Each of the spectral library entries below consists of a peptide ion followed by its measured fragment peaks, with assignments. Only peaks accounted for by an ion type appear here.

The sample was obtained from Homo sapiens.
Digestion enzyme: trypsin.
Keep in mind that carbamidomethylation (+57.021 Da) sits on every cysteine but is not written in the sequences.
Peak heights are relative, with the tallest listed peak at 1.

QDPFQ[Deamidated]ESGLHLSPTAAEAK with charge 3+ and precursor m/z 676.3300
120.081:0.649 [imm F] 129.102:0.679 [y1-18] 130.086:0.271 [y1-17] 147.113:0.719 [y1] 200.140:0.174 [y2-18] 216.097:0.308 [a2] 217.135:0.495 [int PF-28] 218.151:0.488 [y2]
226.083:0.460 [b2-18] 227.065:0.297 [b2-17] 244.093:0.405 [b2] 245.127:0.197 [int PF] 324.117:0.197 [b3-17] 512.771:0.178 [y10^2] 595.299:0.305 [y17^3] 687.366:0.692 [y7]
761.371:0.453 [y15-18^2] 774.403:0.716 [y8] 887.478:0.539 [y9] 1024.529:0.407 [y10] 1410.717:0.438 [y14] 1539.751:0.624 [y15] 1686.822:0.846 [y16] 1783.878:1.000 [y17]
Assignment confidence: very likely, 90%